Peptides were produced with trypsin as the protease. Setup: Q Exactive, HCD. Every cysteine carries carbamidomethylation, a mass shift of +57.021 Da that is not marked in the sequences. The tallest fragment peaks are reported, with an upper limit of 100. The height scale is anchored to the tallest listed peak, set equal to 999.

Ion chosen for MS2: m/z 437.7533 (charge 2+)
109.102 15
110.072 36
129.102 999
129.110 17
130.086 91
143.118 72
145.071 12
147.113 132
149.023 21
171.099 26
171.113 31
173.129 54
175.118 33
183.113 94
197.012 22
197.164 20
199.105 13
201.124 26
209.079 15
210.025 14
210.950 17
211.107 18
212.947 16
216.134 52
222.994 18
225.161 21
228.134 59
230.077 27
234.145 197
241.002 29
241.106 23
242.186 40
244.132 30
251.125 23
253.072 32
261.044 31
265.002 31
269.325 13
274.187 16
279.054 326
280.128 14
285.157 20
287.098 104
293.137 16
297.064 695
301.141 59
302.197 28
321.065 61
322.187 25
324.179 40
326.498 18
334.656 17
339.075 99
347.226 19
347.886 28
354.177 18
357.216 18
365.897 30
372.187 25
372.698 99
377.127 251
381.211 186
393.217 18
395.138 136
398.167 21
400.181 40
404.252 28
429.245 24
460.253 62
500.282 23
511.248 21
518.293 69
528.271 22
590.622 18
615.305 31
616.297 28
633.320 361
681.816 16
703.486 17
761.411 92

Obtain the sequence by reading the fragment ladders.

Precursor record: m/z 437.7533 | charge 2+ | neutral mass 873.492 Da.

y series from the C-terminal end, starting value H2O + H+ (19.018):
y1 147.113: +128.095 = K
y2 234.145: +87.032 = S
y3 347.226: +113.081 = L/I
y4 404.252: +57.026 = G
y5 518.293: +114.041 = N
y6 633.320: +115.027 = D
y7 761.411: +128.091 = K
End of the y ladder to MH+: 113.09 = L/I

b ladder as read from the N-terminus, with a proton (1.007) as the base:
b2 242.186: +241.179 = a gap that fits K + L/I (order open)
b3 357.216: +115.030 = D

LKDNGISK matches; calculated mass 873.492 Da. Note that the steps do not separate L from I.

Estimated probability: 0.99
Peak assignments:
147.113	y1
234.145	y2
347.226	y3
404.252	y4
518.293	y5
633.320	y6
761.411	y7
381.211	y7^2+
242.186	b2
357.216	b3
129.102	y1-H2O
130.086	y1-NH3
216.134	y2-H2O
500.282	y5-H2O
615.305	y6-H2O
616.297	y6-NH3
372.698	y7-NH3^2+
225.161	b2-NH3
511.248	b5-NH3
285.157	internal-NGI
287.098	internal-DNG
372.187	internal-NGIS
400.181	internal-DNGI